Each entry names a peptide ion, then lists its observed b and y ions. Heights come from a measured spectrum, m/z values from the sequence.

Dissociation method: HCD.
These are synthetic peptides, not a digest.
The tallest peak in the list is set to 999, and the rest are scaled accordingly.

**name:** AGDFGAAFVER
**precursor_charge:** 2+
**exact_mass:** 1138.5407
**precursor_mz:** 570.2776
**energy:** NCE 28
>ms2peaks
129.07(100) "b2"
175.12(70) "y1"
244.09(609) "b3"
304.16(90) "y2"
391.16(90) "b4"
403.23(140) "y3"
448.18(110) "b5"
448.73(90) "y8++"
519.22(110) "b6"
550.30(330) "y4"
590.26(50) "b7"
621.34(539) "y5"
692.37(300) "y6"
737.33(20) "b8"
749.39(999) "y7"
896.46(190) "y8"
1011.49(50) "y9"
1068.51(30) "y10"
$$$$

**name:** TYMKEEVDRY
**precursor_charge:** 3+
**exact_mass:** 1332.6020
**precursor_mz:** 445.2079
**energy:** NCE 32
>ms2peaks
182.08(80) "y1"
265.12(50) "b2"
338.18(210) "y2"
453.21(220) "y3"
469.73(380) "y7++"
535.25(230) "y8++"
552.28(240) "y4"
616.78(60) "y9++"
681.32(380) "y5"
782.34(10) "b6"
810.36(999) "y6"
938.46(310) "y7"
1069.50(40) "y8"
$$$$

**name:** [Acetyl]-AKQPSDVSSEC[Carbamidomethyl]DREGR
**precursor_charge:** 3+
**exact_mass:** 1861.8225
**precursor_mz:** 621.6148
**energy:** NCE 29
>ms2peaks
232.14(30) "y2"
242.15(90) "b2"
259.15(20) "y4++"
370.21(120) "b3"
517.28(20) "y4"
548.23(40) "y9++"
597.76(110) "y10++"
616.27(80) "b11++"
655.28(20) "y11++"
698.79(40) "y12++"
747.32(999) "y13++"
811.35(100) "y14++"
$$$$

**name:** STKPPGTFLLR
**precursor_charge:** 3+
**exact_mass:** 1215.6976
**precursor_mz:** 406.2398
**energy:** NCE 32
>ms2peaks
175.12(579) "y1"
189.09(120) "b2"
274.68(40) "y4++"
288.20(599) "y2"
317.18(60) "b3"
401.29(999) "y3"
402.24(150) "y7++"
414.23(170) "b4"
450.77(350) "y8++"
548.36(659) "y4"
568.31(70) "b6"
649.40(160) "y5"
669.36(60) "b7"
706.42(210) "y6"
803.48(440) "y7"
900.53(190) "y8"
$$$$

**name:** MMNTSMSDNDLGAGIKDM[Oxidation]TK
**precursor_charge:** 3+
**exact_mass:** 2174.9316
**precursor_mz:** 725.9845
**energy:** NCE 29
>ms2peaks
147.11(209) "y1"
248.16(104) "y2"
263.09(492) "b2"
377.13(283) "b3"
395.20(164) "y3"
468.74(75) "y9++"
478.18(149) "b4"
510.22(194) "y4"
525.29(104) "y10++"
638.32(253) "y5"
639.82(224) "y12++"
697.34(253) "y13++"
740.85(656) "y14++"
751.40(75) "y6"
806.37(611) "y15++"
808.42(194) "y7"
849.89(999) "y16++"
879.46(89) "y8"
900.41(537) "y17++"
936.48(447) "y9"
957.43(879) "y18++"
1022.95(209) "y19++"
1049.57(149) "y10"
1278.64(104) "y12"
1480.69(89) "y14"
$$$$

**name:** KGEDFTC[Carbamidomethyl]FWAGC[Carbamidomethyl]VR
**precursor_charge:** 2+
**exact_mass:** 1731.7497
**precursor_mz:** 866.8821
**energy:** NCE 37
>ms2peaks
175.12(669) "y1"
186.12(170) "b2"
274.19(160) "y2"
315.17(460) "b3"
430.19(410) "b4"
434.22(100) "y3"
491.24(579) "y4"
562.28(719) "y5"
577.26(120) "b5"
678.31(80) "b6"
748.36(839) "y6"
838.34(100) "b7"
895.42(799) "y7"
985.41(100) "b8"
1055.45(999) "y8"
1156.50(969) "y9"
1242.52(30) "b10"
1303.57(759) "y10"
1418.60(340) "y11"
1547.64(130) "y12"
1604.66(619) "y13"
$$$$

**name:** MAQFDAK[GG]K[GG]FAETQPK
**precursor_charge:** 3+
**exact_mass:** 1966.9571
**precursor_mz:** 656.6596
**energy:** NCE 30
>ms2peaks
147.11(70) "y1"
203.08(380) "b2"
244.17(699) "y2"
331.14(320) "b3"
372.22(70) "y3"
473.27(220) "y4"
478.21(40) "b4"
531.78(140) "y8++"
574.78(40) "b8++"
593.24(20) "b5"
602.31(330) "y5"
648.31(20) "b9++"
652.85(220) "y9++"
664.28(40) "b6"
673.35(539) "y6"
688.37(280) "y10++"
745.88(300) "y11++"
819.42(799) "y12++"
820.42(999) "y7"
883.45(200) "y13++"
906.41(40) "b7"
911.43(30) "b14++"
918.97(450) "y14++"
1062.56(310) "y8"
1148.55(30) "b8"
1304.70(30) "y9"
1375.73(40) "y10"
1490.76(30) "y11"
$$$$

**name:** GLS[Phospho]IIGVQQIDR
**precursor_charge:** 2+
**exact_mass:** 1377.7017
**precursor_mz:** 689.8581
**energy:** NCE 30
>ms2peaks
171.11(30) "b2"
175.12(60) "y1"
290.15(60) "y2"
338.11(100) "b3"
403.23(30) "y3"
451.20(30) "b4"
464.76(60) "y8++"
531.29(80) "y4"
564.28(10) "b5"
659.35(250) "y5"
758.42(100) "y6"
815.44(999) "y7"
928.52(559) "y8"
1041.61(50) "y9"
1208.60(20) "y10"
$$$$

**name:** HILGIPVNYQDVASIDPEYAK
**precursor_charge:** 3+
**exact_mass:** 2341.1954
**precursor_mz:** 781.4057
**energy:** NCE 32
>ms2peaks
147.11(100) "y1"
218.15(80) "y2"
251.15(220) "b2"
316.20(80) "b6++"
364.23(60) "b3"
381.21(160) "y3"
421.26(240) "b4"
422.76(30) "b8++"
504.29(60) "b9++"
510.26(30) "y4"
534.34(999) "b5"
607.31(929) "y5"
625.83(40) "b11++"
631.39(20) "b6"
675.36(20) "b12++"
722.34(220) "y6"
730.46(220) "b7"
835.42(120) "y7"
844.50(280) "b8"
922.45(330) "y8"
993.49(420) "y9"
1007.57(100) "b9"
1092.56(100) "y10"
1135.63(30) "b10"
1207.58(160) "y11"
1250.65(140) "b11"
1335.64(40) "y12"
$$$$

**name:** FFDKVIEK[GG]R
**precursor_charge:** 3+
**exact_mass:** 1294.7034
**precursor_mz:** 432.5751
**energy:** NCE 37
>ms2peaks
175.12(230) "y1"
295.14(30) "b2"
410.17(40) "b3"
417.26(440) "y2"
443.78(80) "y6++"
501.29(30) "y7++"
538.27(30) "b4"
546.30(480) "y3"
574.82(20) "y8++"
637.33(70) "b5"
659.38(999) "y4"
758.45(659) "y5"
886.55(80) "y6"
1001.57(40) "y7"
$$$$